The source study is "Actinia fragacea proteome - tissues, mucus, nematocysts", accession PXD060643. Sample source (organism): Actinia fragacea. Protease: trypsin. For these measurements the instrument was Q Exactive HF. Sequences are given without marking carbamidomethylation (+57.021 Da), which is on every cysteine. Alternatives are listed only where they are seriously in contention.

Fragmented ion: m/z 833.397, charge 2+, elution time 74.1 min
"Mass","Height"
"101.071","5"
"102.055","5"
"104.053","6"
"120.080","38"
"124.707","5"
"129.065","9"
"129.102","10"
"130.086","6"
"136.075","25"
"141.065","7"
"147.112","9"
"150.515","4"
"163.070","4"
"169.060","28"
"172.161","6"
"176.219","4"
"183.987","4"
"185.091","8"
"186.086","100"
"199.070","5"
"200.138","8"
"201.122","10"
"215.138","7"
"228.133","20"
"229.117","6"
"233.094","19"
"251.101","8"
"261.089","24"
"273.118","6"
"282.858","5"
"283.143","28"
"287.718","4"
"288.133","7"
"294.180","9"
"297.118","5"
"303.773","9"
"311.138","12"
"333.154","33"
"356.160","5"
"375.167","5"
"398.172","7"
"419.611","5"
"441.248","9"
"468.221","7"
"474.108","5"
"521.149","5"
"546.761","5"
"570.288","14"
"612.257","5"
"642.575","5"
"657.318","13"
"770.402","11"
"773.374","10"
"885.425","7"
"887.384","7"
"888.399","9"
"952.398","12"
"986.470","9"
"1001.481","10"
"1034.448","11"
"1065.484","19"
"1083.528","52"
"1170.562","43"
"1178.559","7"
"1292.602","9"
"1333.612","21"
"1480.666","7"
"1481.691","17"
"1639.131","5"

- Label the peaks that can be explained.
  y1 +K (147.112) | y2 +F (294.180) | y3 +F (441.248) | y4 +E (570.288) | y5 +S (657.318) | y6 +L (770.402) | y7 +D (885.425) | y8 +T (986.470) | y9 +P (1083.528) | y10 +S (1170.562) | y11 +Y (1333.612) | b2 +GQ (186.086) | b3 +F (333.154) | y1-H2O (129.102) | y1-NH3 (130.086) | b2-NH3 (169.060) | int(SP) (185.091) | int(LS) (201.122) | int(DL) (229.117) | int(YS) (251.101) | int(FY-CO) (283.143) | int(FY) (311.138) | int(FYS) (398.172) | imm Q (101.071) | imm E (102.055) | imm F (120.080) | imm Y (136.075)

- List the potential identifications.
  #1 GQFYSPTDLSEFFK, probability 99%

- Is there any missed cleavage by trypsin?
  No, none.

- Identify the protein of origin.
  Tripeptidyl-peptidase 1 (LOC116287345, A0A6P8HB33, Actinia tenebrosa), residues 247 to 260.